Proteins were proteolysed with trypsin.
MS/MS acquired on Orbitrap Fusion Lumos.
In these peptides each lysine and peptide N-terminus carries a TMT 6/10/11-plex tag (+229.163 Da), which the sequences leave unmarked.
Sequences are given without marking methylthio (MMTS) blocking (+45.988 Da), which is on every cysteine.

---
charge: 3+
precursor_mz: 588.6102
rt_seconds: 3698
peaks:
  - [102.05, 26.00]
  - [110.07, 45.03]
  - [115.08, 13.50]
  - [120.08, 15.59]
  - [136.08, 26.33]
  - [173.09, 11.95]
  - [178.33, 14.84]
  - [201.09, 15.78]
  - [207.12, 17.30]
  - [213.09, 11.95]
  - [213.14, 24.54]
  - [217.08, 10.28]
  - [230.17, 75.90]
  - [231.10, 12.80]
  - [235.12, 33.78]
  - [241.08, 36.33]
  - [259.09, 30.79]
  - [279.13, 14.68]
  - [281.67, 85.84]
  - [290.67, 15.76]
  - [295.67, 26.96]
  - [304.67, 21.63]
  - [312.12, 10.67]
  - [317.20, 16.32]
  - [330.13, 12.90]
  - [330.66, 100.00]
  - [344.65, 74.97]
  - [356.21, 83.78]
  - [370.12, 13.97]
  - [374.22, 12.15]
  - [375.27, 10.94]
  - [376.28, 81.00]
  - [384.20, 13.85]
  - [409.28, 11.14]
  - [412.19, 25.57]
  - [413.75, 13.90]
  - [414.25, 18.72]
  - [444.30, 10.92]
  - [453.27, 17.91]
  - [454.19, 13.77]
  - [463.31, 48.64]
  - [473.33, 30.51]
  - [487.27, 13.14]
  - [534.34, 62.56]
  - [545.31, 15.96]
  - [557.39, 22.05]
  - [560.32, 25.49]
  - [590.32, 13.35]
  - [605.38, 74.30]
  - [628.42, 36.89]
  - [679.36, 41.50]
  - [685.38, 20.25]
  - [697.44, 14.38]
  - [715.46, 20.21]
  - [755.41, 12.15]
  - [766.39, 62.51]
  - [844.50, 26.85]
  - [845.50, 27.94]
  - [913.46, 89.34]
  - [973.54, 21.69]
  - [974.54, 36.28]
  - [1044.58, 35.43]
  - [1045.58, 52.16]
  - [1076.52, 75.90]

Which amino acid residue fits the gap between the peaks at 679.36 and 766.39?
The difference is 87.03, which corresponds to serine (S), residue mass 87.03.

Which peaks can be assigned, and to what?
110.07 H immonium
120.08 F immonium
136.08 Y immonium
230.17 cleaved tag
279.13 y2
295.67 b4-H3PO4(2+)
344.65 b4(2+)
356.21 b2-H3PO4
453.27 b3-H3PO4
454.19 b2
590.32 b4-H3PO4
679.36 y5
766.39 y6
913.46 y7
1076.52 y8

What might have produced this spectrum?
GS[Phospho]PHYFSPFRPY (prob. 99%)
Another precursor seems to contribute: TLLASEEAIAASK, 3+, precursor 588.02. Ions: y1 376.28, b2 444.30, y2 463.31, y3 534.34, b3 557.39, y4 605.38, b4 628.42, b5 715.46, b6 844.50, b7 973.54, b8 1044.58